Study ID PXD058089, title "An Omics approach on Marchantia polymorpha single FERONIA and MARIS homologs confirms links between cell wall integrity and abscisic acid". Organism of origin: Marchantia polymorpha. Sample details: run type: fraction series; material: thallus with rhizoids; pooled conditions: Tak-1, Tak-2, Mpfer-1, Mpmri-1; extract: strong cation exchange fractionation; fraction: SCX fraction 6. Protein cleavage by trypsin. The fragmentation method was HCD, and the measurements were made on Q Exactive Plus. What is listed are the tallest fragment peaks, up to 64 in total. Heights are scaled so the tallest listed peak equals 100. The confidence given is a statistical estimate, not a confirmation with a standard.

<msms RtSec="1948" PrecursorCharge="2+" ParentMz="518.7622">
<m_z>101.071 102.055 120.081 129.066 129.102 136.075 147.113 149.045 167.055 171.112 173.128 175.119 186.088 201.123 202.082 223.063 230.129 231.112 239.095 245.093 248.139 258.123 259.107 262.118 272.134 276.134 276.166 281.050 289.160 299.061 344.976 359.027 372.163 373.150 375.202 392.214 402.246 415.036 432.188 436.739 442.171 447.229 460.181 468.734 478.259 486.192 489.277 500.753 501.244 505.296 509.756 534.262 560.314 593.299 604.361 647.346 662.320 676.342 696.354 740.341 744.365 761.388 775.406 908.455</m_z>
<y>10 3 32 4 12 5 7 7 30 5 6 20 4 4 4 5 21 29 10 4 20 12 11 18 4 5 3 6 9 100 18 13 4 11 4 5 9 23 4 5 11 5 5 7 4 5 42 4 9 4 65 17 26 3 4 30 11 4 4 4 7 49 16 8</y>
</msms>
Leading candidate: FNLQSGQSR (near certain)
PTMs: none
Monoisotopic mass: 1035.5098 Da
Mass error: +0.1 ppm
Intensity explained: 24%
Bonds covered: 5 of 8
Precursor neutral mass: 1035.510 Da
Residues the ladder does not order: F1-N2, G6-S8
Marked peaks:
precursor-H2O++	509.76
imm F	120.08
y_1	175.12
b_2	262.12
y_5	534.26
y_7	775.41
y_6	662.32
imm Q	101.07
y_4	447.23
b_3	375.20
b_2-NH3	245.09
Likely interfering peptide: LGNM[+15.9949]VLGTSK, charge 2, m/z 518.28; its peaks: y_1 147.11, b_2 171.11, y_4 392.21, b_4 432.19, y_5 505.30, y_6 604.36